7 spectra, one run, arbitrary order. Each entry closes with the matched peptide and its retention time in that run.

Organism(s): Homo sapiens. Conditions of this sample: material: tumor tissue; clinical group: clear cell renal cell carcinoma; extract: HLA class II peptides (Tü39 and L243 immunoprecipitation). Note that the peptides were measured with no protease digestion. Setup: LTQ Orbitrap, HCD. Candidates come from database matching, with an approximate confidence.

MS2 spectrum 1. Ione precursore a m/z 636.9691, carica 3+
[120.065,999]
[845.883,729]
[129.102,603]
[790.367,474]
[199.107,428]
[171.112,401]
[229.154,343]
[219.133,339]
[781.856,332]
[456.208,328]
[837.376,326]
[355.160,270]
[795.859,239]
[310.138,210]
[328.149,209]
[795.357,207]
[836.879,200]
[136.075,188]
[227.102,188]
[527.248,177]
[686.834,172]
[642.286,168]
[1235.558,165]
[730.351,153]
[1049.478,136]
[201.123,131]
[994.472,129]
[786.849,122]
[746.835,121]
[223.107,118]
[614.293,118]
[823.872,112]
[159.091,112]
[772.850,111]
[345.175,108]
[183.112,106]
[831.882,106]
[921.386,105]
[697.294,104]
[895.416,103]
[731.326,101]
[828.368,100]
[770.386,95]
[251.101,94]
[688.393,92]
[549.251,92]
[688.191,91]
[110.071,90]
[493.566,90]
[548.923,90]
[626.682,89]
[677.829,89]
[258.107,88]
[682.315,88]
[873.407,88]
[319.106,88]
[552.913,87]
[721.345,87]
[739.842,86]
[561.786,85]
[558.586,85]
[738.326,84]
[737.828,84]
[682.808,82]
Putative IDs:
* TPEQWKSHKSYSCQVT | 0.99
What each peak is:
[120.065,999] "y1"
[845.883,729] "b14²⁺"
[129.102,603] "?"
[790.367,474] "?"
[199.107,428] "b2"
[171.112,401] "a2"
[229.154,343] "?"
[219.133,339] "y2"
[781.856,332] "b13²⁺"
[456.208,328] "b4"
[837.376,326] "b14-NH3²⁺"
[355.160,270] "internal PEQ"
[795.859,239] "?"
[310.138,210] "b3-H2O"
[328.149,209] "b3"
[795.357,207] "?"
[836.879,200] "b14-H2O²⁺"
[136.075,188] "imm. Y"
[227.102,188] "internal PE"
[527.248,177] "?"
[686.834,172] "b11²⁺"
[642.286,168] "b5"
[1235.558,165] "?"
[730.351,153] "b12²⁺"
[1049.478,136] "?"
[201.123,131] "y2-H2O"
[994.472,129] "b8"
[786.849,122] "?"
[746.835,121] "?"
[223.107,118] "internal SY-CO"
[614.293,118] "a5"
[823.872,112] "?"
[159.091,112] "imm. W"
[772.850,111] "b13-H2O²⁺"
[345.175,108] "?"
[183.112,106] "?"
[831.882,106] "?"
[921.386,105] "?"
[697.294,104] "?"
[895.416,103] "b15²⁺"
[731.326,101] "?"
[828.368,100] "?"
[770.386,95] "b6"
[251.101,94] "internal SY"
[688.393,92] "?"
[549.251,92] "?"
[688.191,91] "?"
[110.071,90] "imm. H"
[493.566,90] "?"
[548.923,90] "?"
[626.682,89] "?"
[677.829,89] "b11-H2O²⁺"
[258.107,88] "internal EQ"
[682.315,88] "?"
[873.407,88] "?"
[319.106,88] "internal SCQ"
[552.913,87] "?"
[721.345,87] "b12-H2O²⁺"
[739.842,86] "?"
[561.786,85] "b9²⁺"
[558.586,85] "?"
[738.326,84] "?"
[737.828,84] "?"
[682.808,82] "?"
Elution time: 29.0 minutes

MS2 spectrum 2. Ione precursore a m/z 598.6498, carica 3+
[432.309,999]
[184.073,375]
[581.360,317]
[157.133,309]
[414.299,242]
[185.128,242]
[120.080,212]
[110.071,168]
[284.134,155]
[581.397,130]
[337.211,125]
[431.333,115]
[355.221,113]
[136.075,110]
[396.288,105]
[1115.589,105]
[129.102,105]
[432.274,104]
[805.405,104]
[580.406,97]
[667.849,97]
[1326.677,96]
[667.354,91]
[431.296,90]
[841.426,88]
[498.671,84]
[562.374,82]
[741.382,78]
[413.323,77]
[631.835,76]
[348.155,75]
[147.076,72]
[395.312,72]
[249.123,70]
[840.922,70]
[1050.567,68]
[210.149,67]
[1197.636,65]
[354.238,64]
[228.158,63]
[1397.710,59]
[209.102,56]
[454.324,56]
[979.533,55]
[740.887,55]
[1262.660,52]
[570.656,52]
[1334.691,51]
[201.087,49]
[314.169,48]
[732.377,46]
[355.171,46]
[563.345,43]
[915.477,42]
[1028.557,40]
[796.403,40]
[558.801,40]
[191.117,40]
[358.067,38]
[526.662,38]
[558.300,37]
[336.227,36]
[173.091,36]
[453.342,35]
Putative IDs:
* LAEFAFSLYRQLAHQ | 0.99
What each peak is:
[432.309,999] "?"
[184.073,375] "?"
[581.360,317] "?"
[157.133,309] "a2"
[414.299,242] "?"
[185.128,242] "b2"
[120.080,212] "imm. F"
[110.071,168] "imm. H"
[284.134,155] "y2"
[581.397,130] "?"
[337.211,125] "?"
[431.333,115] "?"
[355.221,113] "?"
[136.075,110] "imm. Y"
[396.288,105] "?"
[1115.589,105] "y9"
[129.102,105] "?"
[432.274,104] "?"
[805.405,104] "y13²⁺"
[580.406,97] "?"
[667.849,97] "y11²⁺ M+1"
[1326.677,96] "b11"
[667.354,91] "y11²⁺"
[431.296,90] "?"
[841.426,88] "y14²⁺ M+1"
[498.671,84] "?"
[562.374,82] "?"
[741.382,78] "y12²⁺ M+1"
[413.323,77] "?"
[631.835,76] "y10²⁺"
[348.155,75] "internal AEF"
[147.076,72] "y1"
[395.312,72] "?"
[249.123,70] "?"
[840.922,70] "y14²⁺"
[1050.567,68] "?"
[210.149,67] "?"
[1197.636,65] "?"
[354.238,64] "?"
[228.158,63] "?"
[1397.710,59] "?"
[209.102,56] "?"
[454.324,56] "?"
[979.533,55] "?"
[740.887,55] "y12²⁺"
[1262.660,52] "y10"
[570.656,52] "?"
[1334.691,51] "?"
[201.087,49] "?"
[314.169,48] "b3"
[732.377,46] "y12-NH3²⁺"
[355.171,46] "y3"
[563.345,43] "?"
[915.477,42] "y7"
[1028.557,40] "y8"
[796.403,40] "y13-H2O²⁺"
[558.801,40] "y9²⁺ M+1"
[191.117,40] "?"
[358.067,38] "?"
[526.662,38] "?"
[558.300,37] "y9²⁺"
[336.227,36] "?"
[173.091,36] "?"
[453.342,35] "?"
Elution time: 76.5 minutes

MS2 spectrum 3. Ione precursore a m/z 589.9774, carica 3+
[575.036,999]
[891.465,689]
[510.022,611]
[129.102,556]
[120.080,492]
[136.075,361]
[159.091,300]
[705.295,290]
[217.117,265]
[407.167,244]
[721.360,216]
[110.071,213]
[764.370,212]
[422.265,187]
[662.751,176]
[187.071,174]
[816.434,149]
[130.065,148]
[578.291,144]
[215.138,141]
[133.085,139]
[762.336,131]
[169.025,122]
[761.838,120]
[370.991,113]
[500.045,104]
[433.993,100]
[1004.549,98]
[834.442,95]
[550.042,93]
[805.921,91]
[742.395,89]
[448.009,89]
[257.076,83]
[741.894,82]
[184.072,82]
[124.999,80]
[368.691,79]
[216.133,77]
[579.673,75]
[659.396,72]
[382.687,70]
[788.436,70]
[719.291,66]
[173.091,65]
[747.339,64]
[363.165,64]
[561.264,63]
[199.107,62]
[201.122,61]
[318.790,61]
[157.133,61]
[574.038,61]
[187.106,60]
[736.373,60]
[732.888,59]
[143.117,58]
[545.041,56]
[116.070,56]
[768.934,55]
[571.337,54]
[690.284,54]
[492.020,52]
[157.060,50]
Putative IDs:
* SKTNFWIGLFRNVEG | 0.99
What each peak is:
[575.036,999] "?"
[891.465,689] "y8"
[510.022,611] "?"
[129.102,556] "?"
[120.080,492] "imm. F"
[136.075,361] "?"
[159.091,300] "imm. W"
[705.295,290] "?"
[217.117,265] "?"
[407.167,244] "?"
[721.360,216] "y6"
[110.071,213] "?"
[764.370,212] "b6"
[422.265,187] "?"
[662.751,176] "?"
[187.071,174] "y2-H2O"
[816.434,149] "y7-H2O"
[130.065,148] "?"
[578.291,144] "b5"
[215.138,141] "?"
[133.085,139] "?"
[762.336,131] "?"
[169.025,122] "?"
[761.838,120] "?"
[370.991,113] "?"
[500.045,104] "?"
[433.993,100] "?"
[1004.549,98] "y9"
[834.442,95] "y7"
[550.042,93] "?"
[805.921,91] "?"
[742.395,89] "?"
[448.009,89] "?"
[257.076,83] "?"
[741.894,82] "?"
[184.072,82] "?"
[124.999,80] "?"
[368.691,79] "?"
[216.133,77] "b2"
[579.673,75] "?"
[659.396,72] "?"
[382.687,70] "b6²⁺"
[788.436,70] "?"
[719.291,66] "?"
[173.091,65] "?"
[747.339,64] "b6-NH3"
[363.165,64] "internal TNF"
[561.264,63] "b5-NH3"
[199.107,62] "b2-NH3"
[201.122,61] "?"
[318.790,61] "?"
[157.133,61] "?"
[574.038,61] "?"
[187.106,60] "?"
[736.373,60] "a6"
[732.888,59] "b12²⁺"
[143.117,58] "?"
[545.041,56] "?"
[116.070,56] "?"
[768.934,55] "?"
[571.337,54] "?"
[690.284,54] "?"
[492.020,52] "?"
[157.060,50] "?"
Elution time: 72.3 minutes

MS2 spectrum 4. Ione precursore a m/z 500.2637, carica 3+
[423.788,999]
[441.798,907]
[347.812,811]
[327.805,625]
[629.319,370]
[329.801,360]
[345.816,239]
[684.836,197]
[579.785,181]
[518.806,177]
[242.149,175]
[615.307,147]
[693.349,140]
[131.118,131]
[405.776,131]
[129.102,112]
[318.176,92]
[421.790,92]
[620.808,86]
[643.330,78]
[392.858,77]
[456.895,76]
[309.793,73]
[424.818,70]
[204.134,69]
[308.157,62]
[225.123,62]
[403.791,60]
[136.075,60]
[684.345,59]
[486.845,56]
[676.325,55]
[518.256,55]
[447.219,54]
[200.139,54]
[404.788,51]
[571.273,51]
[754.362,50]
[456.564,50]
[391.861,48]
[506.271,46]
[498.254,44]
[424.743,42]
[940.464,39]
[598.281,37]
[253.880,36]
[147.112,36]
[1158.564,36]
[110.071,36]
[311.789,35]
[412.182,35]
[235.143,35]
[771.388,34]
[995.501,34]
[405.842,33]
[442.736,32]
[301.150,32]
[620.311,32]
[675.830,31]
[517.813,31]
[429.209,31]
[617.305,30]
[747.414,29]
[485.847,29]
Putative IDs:
* IQVYSRHPAENGK | 0.99
What each peak is:
[423.788,999] "?"
[441.798,907] "?"
[347.812,811] "?"
[327.805,625] "?"
[629.319,370] "y11²⁺"
[329.801,360] "?"
[345.816,239] "?"
[684.836,197] "y12-NH3²⁺"
[579.785,181] "y10²⁺"
[518.806,177] "?"
[242.149,175] "b2"
[615.307,147] "y6"
[693.349,140] "y12²⁺"
[131.118,131] "?"
[405.776,131] "?"
[129.102,112] "y1-H2O"
[318.176,92] "y3"
[421.790,92] "?"
[620.808,86] "y11-NH3²⁺"
[643.330,78] "?"
[392.858,77] "?"
[456.895,76] "?"
[309.793,73] "?"
[424.818,70] "?"
[204.134,69] "y2"
[308.157,62] "y6²⁺"
[225.123,62] "b2-NH3"
[403.791,60] "?"
[136.075,60] "imm. Y"
[684.345,59] "y12-H2O²⁺"
[486.845,56] "?"
[676.325,55] "?"
[518.256,55] "y5"
[447.219,54] "y4"
[200.139,54] "?"
[404.788,51] "?"
[571.273,51] "y10-NH3²⁺"
[754.362,50] "?"
[456.564,50] "?"
[391.861,48] "?"
[506.271,46] "internal VYSR"
[498.254,44] "y9²⁺"
[424.743,42] "?"
[940.464,39] "?"
[598.281,37] "y6-NH3"
[253.880,36] "?"
[147.112,36] "y1"
[1158.564,36] "y10"
[110.071,36] "imm. H"
[311.789,35] "?"
[412.182,35] "internal PAEN"
[235.143,35] "?"
[771.388,34] "?"
[995.501,34] "y9"
[405.842,33] "?"
[442.736,32] "b7²⁺"
[301.150,32] "y3-NH3"
[620.311,32] "y11-H2O²⁺"
[675.830,31] "?"
[517.813,31] "?"
[429.209,31] "y4-H2O"
[617.305,30] "?"
[747.414,29] "b6"
[485.847,29] "?"
Elution time: 17.4 minutes

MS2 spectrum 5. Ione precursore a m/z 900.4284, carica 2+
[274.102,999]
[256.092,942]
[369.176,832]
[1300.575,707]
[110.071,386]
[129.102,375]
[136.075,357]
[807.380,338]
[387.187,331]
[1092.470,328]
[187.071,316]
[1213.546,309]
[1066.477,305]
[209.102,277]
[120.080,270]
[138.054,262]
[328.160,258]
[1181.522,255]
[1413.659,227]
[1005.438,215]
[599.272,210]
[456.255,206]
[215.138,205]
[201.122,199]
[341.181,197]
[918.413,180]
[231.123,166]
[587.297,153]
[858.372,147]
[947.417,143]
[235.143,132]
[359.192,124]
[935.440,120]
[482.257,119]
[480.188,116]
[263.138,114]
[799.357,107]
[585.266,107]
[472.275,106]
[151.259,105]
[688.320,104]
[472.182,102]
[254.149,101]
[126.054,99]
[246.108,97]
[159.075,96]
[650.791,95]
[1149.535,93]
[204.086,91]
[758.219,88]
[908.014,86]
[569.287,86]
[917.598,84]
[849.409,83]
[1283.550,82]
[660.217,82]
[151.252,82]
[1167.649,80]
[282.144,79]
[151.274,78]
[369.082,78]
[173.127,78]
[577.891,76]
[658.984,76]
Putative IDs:
* DASLLSFMQGYMKHAT | 0.99
What each peak is:
[274.102,999] "b3"
[256.092,942] "b3-H2O"
[369.176,832] "b4-H2O"
[1300.575,707] "y11"
[110.071,386] "imm. H"
[129.102,375] "?"
[136.075,357] "imm. Y"
[807.380,338] "y7"
[387.187,331] "b4"
[1092.470,328] "?"
[187.071,316] "b2"
[1213.546,309] "b11"
[1066.477,305] "y9"
[209.102,277] "internal HA"
[120.080,270] "imm. F"
[138.054,262] "?"
[328.160,258] "y3"
[1181.522,255] "?"
[1413.659,227] "y12"
[1005.438,215] "?"
[599.272,210] "?"
[456.255,206] "y4"
[215.138,205] "?"
[201.122,199] "internal SL"
[341.181,197] "?"
[918.413,180] "y8-NH3"
[231.123,166] "?"
[587.297,153] "b6"
[858.372,147] "?"
[947.417,143] "?"
[235.143,132] "?"
[359.192,124] "a4"
[935.440,120] "y8"
[482.257,119] "b5-H2O"
[480.188,116] "internal MQGY"
[263.138,114] "?"
[799.357,107] "?"
[585.266,107] "?"
[472.275,106] "?"
[151.259,105] "?"
[688.320,104] "?"
[472.182,102] "?"
[254.149,101] "?"
[126.054,99] "?"
[246.108,97] "a3"
[159.075,96] "a2"
[650.791,95] "y11²⁺"
[1149.535,93] "?"
[204.086,91] "?"
[758.219,88] "?"
[908.014,86] "?"
[569.287,86] "b6-H2O"
[917.598,84] "?"
[849.409,83] "?"
[1283.550,82] "y11-NH3"
[660.217,82] "?"
[151.252,82] "?"
[1167.649,80] "?"
[282.144,79] "?"
[151.274,78] "?"
[369.082,78] "?"
[173.127,78] "internal SL-CO"
[577.891,76] "?"
[658.984,76] "?"
Elution time: 79.9 minutes

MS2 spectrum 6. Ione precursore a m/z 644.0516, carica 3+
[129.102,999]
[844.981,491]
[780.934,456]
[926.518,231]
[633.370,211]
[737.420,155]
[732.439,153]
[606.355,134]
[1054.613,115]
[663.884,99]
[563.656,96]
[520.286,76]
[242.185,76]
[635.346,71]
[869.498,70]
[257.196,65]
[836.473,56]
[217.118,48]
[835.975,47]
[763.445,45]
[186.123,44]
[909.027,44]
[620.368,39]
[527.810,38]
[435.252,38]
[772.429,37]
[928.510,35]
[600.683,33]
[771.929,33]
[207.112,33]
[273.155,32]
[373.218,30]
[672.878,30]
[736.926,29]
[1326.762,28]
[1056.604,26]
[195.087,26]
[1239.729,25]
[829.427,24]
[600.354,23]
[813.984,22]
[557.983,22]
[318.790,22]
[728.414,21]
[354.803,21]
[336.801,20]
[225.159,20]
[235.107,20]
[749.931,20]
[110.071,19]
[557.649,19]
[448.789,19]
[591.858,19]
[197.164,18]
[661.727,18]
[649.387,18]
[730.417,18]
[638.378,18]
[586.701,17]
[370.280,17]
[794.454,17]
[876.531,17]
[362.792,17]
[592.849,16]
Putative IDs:
* IKKSFSGKKGHVLFRPT | 0.99
What each peak is:
[129.102,999] "?"
[844.981,491] "y15²⁺"
[780.934,456] "y14²⁺"
[926.518,231] "y8"
[633.370,211] "y5"
[737.420,155] "y13²⁺"
[732.439,153] "y6"
[606.355,134] "y16³⁺"
[1054.613,115] "y9"
[663.884,99] "y12²⁺"
[563.656,96] "y15³⁺"
[520.286,76] "y4"
[242.185,76] "b2"
[635.346,71] "?"
[869.498,70] "y7"
[257.196,65] "internal KK"
[836.473,56] "y15-NH3²⁺"
[217.118,48] "y2"
[835.975,47] "y15-H2O²⁺"
[763.445,45] "?"
[186.123,44] "internal GK"
[909.027,44] "y16²⁺"
[620.368,39] "y11²⁺"
[527.810,38] "y9²⁺"
[435.252,38] "y7²⁺"
[772.429,37] "y14-H2O²⁺ M+1"
[928.510,35] "?"
[600.683,33] "?"
[771.929,33] "y14-H2O²⁺"
[207.112,33] "internal SF-CO"
[273.155,32] "internal SGK"
[373.218,30] "y3"
[672.878,30] "?"
[736.926,29] "?"
[1326.762,28] "y12"
[1056.604,26] "?"
[195.087,26] "internal GH"
[1239.729,25] "y11"
[829.427,24] "?"
[600.354,23] "?"
[813.984,22] "?"
[557.983,22] "?"
[318.790,22] "?"
[728.414,21] "y13-H2O²⁺"
[354.803,21] "?"
[336.801,20] "?"
[225.159,20] "b2-NH3"
[235.107,20] "internal SF"
[749.931,20] "?"
[110.071,19] "imm. H"
[557.649,19] "?"
[448.789,19] "?"
[591.858,19] "y10²⁺"
[197.164,18] "?"
[661.727,18] "?"
[649.387,18] "b12²⁺"
[730.417,18] "b7-H2O"
[638.378,18] "precursor-NH3³⁺"
[586.701,17] "?"
[370.280,17] "b3"
[794.454,17] "?"
[876.531,17] "b8"
[362.792,17] "?"
[592.849,16] "?"
Elution time: 21.5 minutes

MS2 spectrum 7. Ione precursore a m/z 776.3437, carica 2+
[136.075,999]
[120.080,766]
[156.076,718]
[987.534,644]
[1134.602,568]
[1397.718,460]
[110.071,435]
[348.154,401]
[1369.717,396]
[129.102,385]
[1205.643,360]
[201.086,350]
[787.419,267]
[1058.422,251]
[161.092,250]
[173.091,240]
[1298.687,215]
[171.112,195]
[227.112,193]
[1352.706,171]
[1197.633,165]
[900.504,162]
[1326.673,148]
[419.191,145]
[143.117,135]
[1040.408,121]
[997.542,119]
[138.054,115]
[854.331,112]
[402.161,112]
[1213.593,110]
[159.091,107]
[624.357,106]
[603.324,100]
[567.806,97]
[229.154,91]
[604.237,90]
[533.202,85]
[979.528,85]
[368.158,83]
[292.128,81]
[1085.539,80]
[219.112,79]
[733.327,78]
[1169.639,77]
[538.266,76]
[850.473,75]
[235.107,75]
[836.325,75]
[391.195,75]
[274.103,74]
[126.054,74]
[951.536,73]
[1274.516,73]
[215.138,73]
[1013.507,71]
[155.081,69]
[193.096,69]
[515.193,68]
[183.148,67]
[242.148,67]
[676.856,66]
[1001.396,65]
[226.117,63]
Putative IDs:
* SGEQMASYFGYAVAA | 0.99
What each peak is:
[136.075,999] "imm. Y"
[120.080,766] "imm. F"
[156.076,718] "?"
[987.534,644] "?"
[1134.602,568] "?"
[1397.718,460] "?"
[110.071,435] "?"
[348.154,401] "?"
[1369.717,396] "?"
[129.102,385] "?"
[1205.643,360] "?"
[201.086,350] "?"
[787.419,267] "?"
[1058.422,251] "b10"
[161.092,250] "y2"
[173.091,240] "?"
[1298.687,215] "?"
[171.112,195] "?"
[227.112,193] "?"
[1352.706,171] "?"
[1197.633,165] "?"
[900.504,162] "?"
[1326.673,148] "?"
[419.191,145] "?"
[143.117,135] "?"
[1040.408,121] "b10-H2O"
[997.542,119] "?"
[138.054,115] "?"
[854.331,112] "b8"
[402.161,112] "b4"
[1213.593,110] "?"
[159.091,107] "?"
[624.357,106] "?"
[603.324,100] "?"
[567.806,97] "?"
[229.154,91] "?"
[604.237,90] "b6"
[533.202,85] "b5"
[979.528,85] "?"
[368.158,83] "internal YFG"
[292.128,81] "internal GYA"
[1085.539,80] "?"
[219.112,79] "?"
[733.327,78] "?"
[1169.639,77] "?"
[538.266,76] "?"
[850.473,75] "?"
[235.107,75] "?"
[836.325,75] "b8-H2O"
[391.195,75] "internal GYAV"
[274.103,74] "b3"
[126.054,74] "?"
[951.536,73] "?"
[1274.516,73] "b12-H2O"
[215.138,73] "?"
[1013.507,71] "?"
[155.081,69] "?"
[193.096,69] "?"
[515.193,68] "b5-H2O"
[183.148,67] "?"
[242.148,67] "y3-H2O"
[676.856,66] "?"
[1001.396,65] "b9"
[226.117,63] "?"
Likely also present: AEFAFSLYRQLAH/2 at m/z 776.90, with 156.076 (y1) | 201.086 (b2) | 227.112 (y2) | 348.154 (b3) | 419.191 (b4) | 624.357 (y5) | 787.419 (y6) | 900.504 (y7) | 987.534 (y8) | 1085.539 (b9) | 1134.602 (y9) | 1205.643 (y10) | 1213.593 (b10) | 1326.673 (b11) | 1352.706 (y11) | 1397.718 (b12)
Elution time: 73.7 minutes